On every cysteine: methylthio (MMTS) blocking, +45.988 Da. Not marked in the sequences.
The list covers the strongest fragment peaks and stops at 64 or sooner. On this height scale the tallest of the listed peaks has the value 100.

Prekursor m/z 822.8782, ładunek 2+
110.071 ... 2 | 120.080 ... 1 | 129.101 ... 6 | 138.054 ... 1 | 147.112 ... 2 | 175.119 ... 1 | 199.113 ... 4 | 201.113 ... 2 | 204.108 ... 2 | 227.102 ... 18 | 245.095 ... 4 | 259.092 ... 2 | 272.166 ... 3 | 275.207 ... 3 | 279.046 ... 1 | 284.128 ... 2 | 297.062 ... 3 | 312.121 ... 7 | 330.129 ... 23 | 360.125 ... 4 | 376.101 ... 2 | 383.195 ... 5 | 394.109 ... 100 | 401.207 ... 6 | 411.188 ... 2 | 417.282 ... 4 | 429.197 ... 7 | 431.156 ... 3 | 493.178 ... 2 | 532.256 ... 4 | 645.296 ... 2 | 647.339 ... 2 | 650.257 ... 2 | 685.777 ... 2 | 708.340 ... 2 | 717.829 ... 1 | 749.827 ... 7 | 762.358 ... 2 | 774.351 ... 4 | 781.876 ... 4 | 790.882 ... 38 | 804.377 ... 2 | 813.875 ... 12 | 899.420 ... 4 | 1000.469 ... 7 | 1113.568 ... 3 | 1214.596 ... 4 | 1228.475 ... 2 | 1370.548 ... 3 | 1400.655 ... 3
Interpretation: PM(+15.99)DATITHDDDAAKK [98%]
Modifications: oxidation on M2; Elemental formula: C67H109N19O27S; Calculated monoisotopic mass: 1643.7461 Da; Explained intensity: 38%; Cleavages seen: 13 of 14; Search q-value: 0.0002; Neutral mass: 1643.742 Da; Order not shown by the fragments: none
Labelled peaks: {"790.882": "prec-CH4SO++", "813.875": "prec-H2O++", "1000.469": "y9", "749.827": "b14++", "129.101": "y1-H2O", "245.095": "b2", "774.351": "y14++", "360.125": "b3", "899.420": "y8", "417.282": "y4", "1214.596": "y11", "1400.655": "y13", "431.156": "b4", "275.207": "y2", "1113.568": "y10", "1370.548": "b13", "147.112": "y1", "685.777": "b13++", "762.358": "y7", "645.296": "b6", "1228.475": "b11", "110.071": "imm H", "650.257": "b12++", "647.339": "y6"}

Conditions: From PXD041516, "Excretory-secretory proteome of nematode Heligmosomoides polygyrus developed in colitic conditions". Sample species: Heligmosomoides polygyrus bakeri. The study compares the excretory-secretory proteins of Heligmosomoides polygyrus bakeri fourth-stage larvae, males and females, that developed in mice with dextran sulphate sodium-induced colitis or in untreated control mice. Larvae were collected six days after infection, cultured by sex, and their secreted proteins identified by LC-MS/MS. Sample conditions: material: excretory-secretory products; time: L4 stage (6 days post infection). The digesting enzyme was trypsin. MS instrument: LTQ Orbitrap Elite.